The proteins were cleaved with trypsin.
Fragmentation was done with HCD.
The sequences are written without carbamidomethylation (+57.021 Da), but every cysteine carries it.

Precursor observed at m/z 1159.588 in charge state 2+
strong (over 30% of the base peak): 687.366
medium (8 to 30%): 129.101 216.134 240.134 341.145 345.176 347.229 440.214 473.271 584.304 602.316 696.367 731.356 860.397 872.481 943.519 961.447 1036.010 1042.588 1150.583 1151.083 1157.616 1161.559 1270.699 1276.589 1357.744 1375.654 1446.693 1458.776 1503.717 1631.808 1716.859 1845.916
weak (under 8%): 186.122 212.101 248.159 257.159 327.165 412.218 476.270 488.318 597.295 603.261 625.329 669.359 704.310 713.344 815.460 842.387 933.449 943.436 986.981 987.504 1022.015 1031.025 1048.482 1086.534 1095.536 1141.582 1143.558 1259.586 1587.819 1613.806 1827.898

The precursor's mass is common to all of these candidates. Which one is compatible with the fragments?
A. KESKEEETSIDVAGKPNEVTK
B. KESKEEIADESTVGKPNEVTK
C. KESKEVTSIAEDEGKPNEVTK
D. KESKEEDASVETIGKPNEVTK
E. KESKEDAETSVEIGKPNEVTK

A; KESKEEETSIDVAGKPNEVTK.

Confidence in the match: very strong
Annotated peaks: y1-18 129.101, int(GK) 186.122, int(PN) 212.101, int(SK) 216.134, b2-18 240.134, y2 248.159, int(AGK) 257.159, b3-18 327.165, int(PNE) 341.145, b3 345.176, y3 347.229, int(PNEV) 440.214, b4 473.271, y4 476.270, b5-18 584.304, b5 602.316, y6-18 669.359, y6 687.366, b6-18 713.344, b6 731.356, y7 815.460, b7-18 842.387, b7 860.397, y8 872.481, a8 933.449, b8-18 943.436, y9 943.519, b8 961.447, y18^2+ 987.504, y19-18^2+ 1022.015, y19^2+ 1031.025, b19^2+ 1036.010, y10 1042.588, b9 1048.482, b20^2+ 1086.534, y20^2+ 1095.536, b10-18 1143.558, precursor-18^2+ 1150.583, precursor-17^2+ 1151.083, y11 1157.616, b10 1161.559, y12 1270.699, b11 1276.589, b12 1375.654, b13 1446.693, y14 1458.776, b14 1503.717, y15 1587.819, b15-18 1613.806, b15 1631.808, y16 1716.859, y17-18 1827.898, y17 1845.916